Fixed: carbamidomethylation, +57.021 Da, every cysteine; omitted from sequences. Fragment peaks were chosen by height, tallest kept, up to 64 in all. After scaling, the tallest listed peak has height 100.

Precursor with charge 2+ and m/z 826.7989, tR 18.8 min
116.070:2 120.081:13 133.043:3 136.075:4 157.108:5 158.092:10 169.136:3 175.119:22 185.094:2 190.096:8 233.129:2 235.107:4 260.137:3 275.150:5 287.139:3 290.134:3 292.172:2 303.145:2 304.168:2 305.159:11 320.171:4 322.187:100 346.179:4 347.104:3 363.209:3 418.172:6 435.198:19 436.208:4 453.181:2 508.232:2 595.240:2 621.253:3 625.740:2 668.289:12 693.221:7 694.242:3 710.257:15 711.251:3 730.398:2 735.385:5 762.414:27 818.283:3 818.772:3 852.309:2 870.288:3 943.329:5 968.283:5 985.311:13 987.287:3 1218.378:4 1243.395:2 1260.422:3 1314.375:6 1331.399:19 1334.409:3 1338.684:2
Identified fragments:
175.119 → y1
322.187 → y2
668.289 → y5
943.329 → y7
1218.378 → y9
320.171 → b2
435.198 → b3
595.240 → b4
710.257 → b5
870.288 → b6
985.311 → b7
1331.399 → b10
157.108 → y1-H2O
158.092 → y1-NH3
305.159 → y2-NH3
303.145 → b2-NH3
418.172 → b3-NH3
693.221 → b5-NH3
968.283 → b7-NH3
1314.375 → b10-NH3
292.172 → a2
818.283 → parent-NH3^2+
347.104 → DCA internal
120.081 → Imm-F
133.043 → Imm-C(cam)
136.075 → Imm-Y
Proposed peptide: RYDCDCDCADFR [confident, 99%]
Mods: only the fixed ones; Precursor mass error: +1.1 ppm; Explained intensity: 72%; Cleavages seen: 8 of 11; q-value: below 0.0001; Protein's organism: Mus musculus; Measured neutral mass: 1651.583 Da; Order not shown by the fragments: R1-Y2, C8-D10

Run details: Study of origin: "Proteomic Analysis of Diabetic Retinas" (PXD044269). Origin (species): Mus musculus. The study asks how diabetes changes the retinal proteome and O-glycoproteome in mice. Retinas from streptozotocin-induced diabetic and vehicle-treated control mice were taken 12 weeks after injection and analysed by global GeLC-MS/MS proteomics, with a separate O-glycan enriched workflow. Sample conditions: strain: C57BL/6J; material: retina; extract: global proteome (no glycan enrichment). The enzyme used for digestion was trypsin. For these measurements the instrument was LTQ Orbitrap Velos.